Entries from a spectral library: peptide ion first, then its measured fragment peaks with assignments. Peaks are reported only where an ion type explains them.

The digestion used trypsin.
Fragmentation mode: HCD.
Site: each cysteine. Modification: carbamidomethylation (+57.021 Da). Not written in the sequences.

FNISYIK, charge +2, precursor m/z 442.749
'120.081' '100' <imm F>
'129.103' '24' <y(1)-H2O>
'130.086' '11' <y(1)-NH3>
'136.076' '20' <imm Y>
'147.113' '18' <y(1)>
'173.129' '3' <internal IS-CO>
'183.113' '3' <internal IS-H2O>
'200.140' '5' <internal NI-CO>
'201.124' '5' <internal IS>
'228.134' '6' <internal NI>
'242.188' '2' <y(2)-H2O>
'245.093' '5' <b(2)-NH3>
'251.104' '4' <internal SY>
'260.196' '10' <y(2)>
'262.119' '9' <b(2)>
'346.177' '6' <internal ISY-H2O>
'364.188' '3' <internal ISY>
'423.262' '5' <y(3)>
'510.293' '11' <y(4)>
'623.379' '10' <y(5)>
'720.398' '8' <y(6)-NH3>
'737.423' '8' <y(6)>
Chance of being right: 99%

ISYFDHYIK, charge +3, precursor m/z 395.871
'129.102' '66' <y(1)-H2O>
'130.086' '51' <y(1)-NH3>
'136.076' '100' <imm Y>
'147.113' '84' <y(1)>
'173.129' '32' <a(2)>
'201.124' '14' <b(2)>
'260.197' '15' <y(2)>
'416.155' '9' <internal DHY>
'423.260' '36' <y(3)>
'493.242' '10' <y(7) 2+>
'560.321' '15' <y(4)>
'563.223' '16' <internal YFDH>
'675.351' '17' <y(5)>
'822.415' '36' <y(6)>
Chance of being right: 99%

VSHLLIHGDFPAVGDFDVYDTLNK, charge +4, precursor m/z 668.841
'215.140' '13' <internal TL>
'235.110' '11' <internal DF-CO>
'244.131' '14' <y(2)-NH3>
'261.157' '39' <y(2)>
'263.103' '28' <internal DF>
'324.166' '17' <b(3)>
'374.238' '12' <y(3)>
'475.290' '20' <y(4)>
'486.768' '15' <b(9) 2+>
'551.306' '18' <b(10)-H2O 2+>
'560.304' '69' <b(10) 2+>
'572.306' '13' <y(5)-H2O>
'590.320' '52' <y(5)>
'608.830' '48' <b(11) 2+>
'644.350' '97' <b(12) 2+>
'663.430' '11' <b(6)>
'693.888' '30' <b(13) 2+>
'753.378' '100' <y(6)>
'779.906' '15' <b(15) 2+>
'852.448' '36' <y(7)>
'967.479' '36' <y(8)>
'972.523' '19' <b(9)>
'1119.596' '53' <b(10)>
'1287.685' '22' <b(12)>
Chance of being right: 99%

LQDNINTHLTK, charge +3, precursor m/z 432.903
'147.113' '72' <y(1)>
'200.140' '23' <internal NI-CO>
'202.084' '12' <internal DN-CO>
'225.125' '19' <b(2)-NH3>
'228.135' '11' <internal NI>
'230.078' '77' <internal DN>
'239.116' '12' <internal TH>
'242.150' '34' <b(2)>
'244.094' '16' <internal QD>
'248.162' '50' <y(2)>
'251.151' '20' <internal HL>
'335.149' '11' <internal NTH-H2O>
'352.201' '16' <internal THL>
'353.158' '22' <internal NTH>
'361.247' '29' <y(3)>
'413.742' '8' <y(7) 2+>
'454.191' '9' <b(4)-NH3>
'466.244' '26' <internal INTH>
'498.303' '39' <y(4)>
'519.769' '11' <y(9)-NH3 2+>
'567.289' '12' <b(10)-NH3 2+>
'575.786' '11' <b(10) 2+>
'583.310' '16' <y(10)-H2O 2+>
'583.799' '43' <y(10)-NH3 2+>
'599.354' '34' <y(5)>
'695.389' '14' <y(6)-H2O>
'696.369' '17' <y(6)-NH3>
'713.400' '100' <y(6)>
'826.482' '31' <y(7)>
'923.492' '10' <y(8)-NH3>
'1055.541' '9' <y(9)>
Chance of being right: 99%